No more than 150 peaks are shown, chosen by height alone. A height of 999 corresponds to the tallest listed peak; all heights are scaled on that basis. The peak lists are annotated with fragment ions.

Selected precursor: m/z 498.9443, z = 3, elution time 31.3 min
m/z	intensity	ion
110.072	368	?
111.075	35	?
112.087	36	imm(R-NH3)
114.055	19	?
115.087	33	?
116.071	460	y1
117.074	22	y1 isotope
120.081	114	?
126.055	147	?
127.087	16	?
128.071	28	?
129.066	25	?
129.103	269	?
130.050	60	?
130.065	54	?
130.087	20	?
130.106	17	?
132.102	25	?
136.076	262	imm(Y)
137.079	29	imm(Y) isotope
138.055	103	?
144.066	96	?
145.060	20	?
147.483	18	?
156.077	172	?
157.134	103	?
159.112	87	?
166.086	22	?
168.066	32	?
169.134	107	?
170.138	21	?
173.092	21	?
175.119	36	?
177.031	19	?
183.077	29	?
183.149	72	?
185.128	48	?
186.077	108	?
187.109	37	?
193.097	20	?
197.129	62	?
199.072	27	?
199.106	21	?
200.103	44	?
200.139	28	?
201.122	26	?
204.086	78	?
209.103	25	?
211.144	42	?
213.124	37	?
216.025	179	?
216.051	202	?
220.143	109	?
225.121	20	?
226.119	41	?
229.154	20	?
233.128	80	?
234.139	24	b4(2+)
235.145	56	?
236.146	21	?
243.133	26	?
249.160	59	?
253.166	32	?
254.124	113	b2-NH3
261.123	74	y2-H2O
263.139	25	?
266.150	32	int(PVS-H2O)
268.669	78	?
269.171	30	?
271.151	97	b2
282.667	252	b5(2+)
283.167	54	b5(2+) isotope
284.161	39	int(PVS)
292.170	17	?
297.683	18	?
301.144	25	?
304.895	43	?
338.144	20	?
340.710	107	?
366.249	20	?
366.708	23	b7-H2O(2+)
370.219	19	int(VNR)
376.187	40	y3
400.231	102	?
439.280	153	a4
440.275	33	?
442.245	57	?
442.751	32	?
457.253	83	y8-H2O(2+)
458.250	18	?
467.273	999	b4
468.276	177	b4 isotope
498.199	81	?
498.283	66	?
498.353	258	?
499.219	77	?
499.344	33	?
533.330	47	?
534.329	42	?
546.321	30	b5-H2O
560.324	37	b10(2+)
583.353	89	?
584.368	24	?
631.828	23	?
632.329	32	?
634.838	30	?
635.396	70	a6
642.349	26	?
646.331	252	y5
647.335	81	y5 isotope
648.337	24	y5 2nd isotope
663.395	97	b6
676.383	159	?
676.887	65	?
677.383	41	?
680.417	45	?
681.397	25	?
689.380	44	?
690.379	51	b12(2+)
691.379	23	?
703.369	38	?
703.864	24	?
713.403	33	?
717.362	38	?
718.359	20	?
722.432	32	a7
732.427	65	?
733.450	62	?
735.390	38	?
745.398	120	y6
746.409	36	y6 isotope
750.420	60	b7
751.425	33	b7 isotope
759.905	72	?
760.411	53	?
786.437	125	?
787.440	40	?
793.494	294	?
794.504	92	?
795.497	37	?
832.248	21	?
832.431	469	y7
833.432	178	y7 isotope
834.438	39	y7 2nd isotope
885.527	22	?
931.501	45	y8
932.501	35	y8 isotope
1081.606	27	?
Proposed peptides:
1. NRPVPVSVNRPYP | 99%
Mods: none; Molecular formula: C67H107N21O18; Calculated mass: 1493.8103 Da; Matched intensity: 41%; Protein match: Uncharacterized protein (HERILL_LOCUS8684, A0A7R8URU7); Residues: 380-392; Order taken from the database: N1-R2, P3-V4, N9-R10, P11-Y12

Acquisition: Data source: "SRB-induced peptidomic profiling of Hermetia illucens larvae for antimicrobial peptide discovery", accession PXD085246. Sample from Hermetia illucens. Recorded for this sample: material: whole larvae; time: fifth-instar larvae, 24 h after challenge; treatment: untreated control; extract: 8 M urea lysate, ultrafiltration filtrate (peptides). There was no protease digestion in this experiment. How were the spectra acquired? On Q Exactive HF-X, using HCD.